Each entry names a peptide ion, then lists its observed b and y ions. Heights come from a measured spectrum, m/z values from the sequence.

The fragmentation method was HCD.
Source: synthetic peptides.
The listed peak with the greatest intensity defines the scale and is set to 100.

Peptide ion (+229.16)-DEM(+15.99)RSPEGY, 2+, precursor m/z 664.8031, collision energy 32
545.755=100 <b7++>
345.197=91 <b1+>
474.240=89 <b2+>
465.198=84 <y4+>
432.708=54 <b5++>
855.367=41 <y7+>
984.409=41 <y8+>
574.266=38 <b8++>
239.103=36 <y2+>
389.192=35 <b4++>
552.230=35 <y5+>
708.331=32 <y6+>
182.081=19 <y1+>
621.275=12 <b3+>
777.376=12 <b4+>
481.234=5 <b6++>

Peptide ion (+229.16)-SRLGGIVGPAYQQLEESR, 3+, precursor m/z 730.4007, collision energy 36
569.351=100 <b10++>
262.151=71 <y2+>
1052.501=67 <y8+>
889.437=64 <y7+>
485.306=60 <b8++>
1277.612=57 <y11+>
714.912=56 <b12++>
761.379=56 <y6+>
778.941=50 <b13++>
650.882=47 <b11++>
969.604=44 <b8+>
633.320=43 <y5+>
1123.538=42 <y9+>
1220.591=37 <y10+>
175.119=33 <y1+>
456.795=32 <b7++>
533.832=31 <b9++>
813.514=31 <b6+>
520.236=30 <y4+>
912.583=28 <b7+>
391.194=27 <y3+>
407.261=27 <b6++>
900.004=20 <b15++>
964.526=20 <b16++>
350.719=18 <b5++>
1137.694=18 <b10+>
610.799=17 <y10++>
835.483=14 <b14++>
1008.042=14 <b17++>
1376.680=13 <y12+>
700.430=11 <b5+>
1300.757=11 <b11+>
237.155=9 <b2++>
639.310=8 <y11++>
1428.816=5 <b12+>
317.202=3 <b1+>
473.303=3 <b2+>
937.000=3 <y17++>
293.697=2 <b3++>
322.208=2 <b4++>
526.754=2 <y8++>
1546.786=2 <y14+>
1603.807=2 <y15+>
1716.891=2 <y16+>
445.222=1 <y7++>
643.409=1 <b4+>
688.844=1 <y12++>
1489.765=1 <y13+>

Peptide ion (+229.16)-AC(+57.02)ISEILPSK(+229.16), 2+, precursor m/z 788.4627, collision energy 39
560.361=100 <y3+>
790.397=59 <b5+>
461.238=39 <b2+>
903.481=39 <b6+>
673.445=28 <y4+>
376.276=27 <y1+>
301.207=25 <b1+>
1016.565=22 <b7+>
574.322=16 <b3+>
661.354=15 <b4+>
1002.603=9 <y7+>
786.529=8 <y5+>
463.308=7 <y2+>
915.571=3 <y6+>
1275.718=3 <y9+>
1115.687=2 <y8+>